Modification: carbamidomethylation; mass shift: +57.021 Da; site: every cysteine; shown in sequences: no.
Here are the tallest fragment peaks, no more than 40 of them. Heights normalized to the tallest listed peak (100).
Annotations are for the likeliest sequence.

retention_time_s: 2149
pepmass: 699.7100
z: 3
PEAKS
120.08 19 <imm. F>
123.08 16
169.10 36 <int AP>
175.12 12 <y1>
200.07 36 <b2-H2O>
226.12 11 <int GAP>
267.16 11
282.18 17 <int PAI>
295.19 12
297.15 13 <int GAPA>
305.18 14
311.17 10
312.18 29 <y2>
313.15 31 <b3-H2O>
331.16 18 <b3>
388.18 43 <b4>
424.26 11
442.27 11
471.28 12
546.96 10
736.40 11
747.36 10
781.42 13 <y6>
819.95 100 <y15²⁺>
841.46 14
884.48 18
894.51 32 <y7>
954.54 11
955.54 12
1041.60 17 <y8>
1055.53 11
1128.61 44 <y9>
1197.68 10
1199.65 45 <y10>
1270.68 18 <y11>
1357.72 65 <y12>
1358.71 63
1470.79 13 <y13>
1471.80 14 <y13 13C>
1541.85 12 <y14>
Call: [Carbamyl]-SSLGAPAISAASFLQDLIHR, probability 99%
Theoretical neutral mass: 2096.1015 Da; Mass error: +3.2 ppm; Explained intensity: 70%; Cleavages seen: 14 of 19; Taxon: Homo sapiens; Measured neutral mass: 2096.108 Da; Residues whose order the peaks leave open: S1-L3, Q15-I18

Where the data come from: Origin (species): Homo sapiens. The sample: run type: fraction series; strain: HEK293; material: cells; fraction: 12. The fragments were produced by HCD.